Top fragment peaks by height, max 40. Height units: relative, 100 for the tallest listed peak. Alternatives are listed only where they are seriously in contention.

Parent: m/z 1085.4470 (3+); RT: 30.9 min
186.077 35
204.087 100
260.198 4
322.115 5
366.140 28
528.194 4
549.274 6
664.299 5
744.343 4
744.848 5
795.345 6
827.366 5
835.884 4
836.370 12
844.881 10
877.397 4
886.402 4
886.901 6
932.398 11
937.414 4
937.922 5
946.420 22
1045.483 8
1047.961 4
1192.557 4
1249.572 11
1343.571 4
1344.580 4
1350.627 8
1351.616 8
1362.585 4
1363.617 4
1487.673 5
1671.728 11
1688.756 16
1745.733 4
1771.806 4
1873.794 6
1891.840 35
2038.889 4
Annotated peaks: ox HexNAc-H2O = 186.077, ox HexNAc = 204.087, y2 = 260.198, b3-17 = 322.115, ox HexHexNAc = 366.140, ox Hex2HexNAc = 528.194, y4 = 549.274, y5 = 664.299, y12^2 = 744.343, y12^2+i = 744.848, y6 = 795.345, Y0^2 = 844.881, b8-17 = 877.397, y7 = 932.398, Y1^2 = 946.420, y8 = 1045.483, Y2^2 = 1047.961, y9 = 1192.557, y10 = 1249.572, y11 = 1350.627, y12 = 1487.673, Y0 = 1688.756, Y1 = 1891.840
Possible sequences: {"SNHTGFLHMDC(+57.02)EIK carrying about 1566 Da of N-glycan of unsettled composition": "90%"}
Precursor neutral mass: 3253.319 Da

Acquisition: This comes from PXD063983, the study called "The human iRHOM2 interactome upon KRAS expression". The sample analysed here came from Homo sapiens. Experimental condition: material: cells (anti-HA immunoprecipitate); genotype: HA-iRhom2 wild type; treatment: GFP control; medium: DMEM high glucose with 10% FBS; extract: anti-HA pull-down, on-bead tryptic digest. Peptides were generated by digestion with trypsin. The fragmentation method was HCD, and the measurements were made on Q Exactive.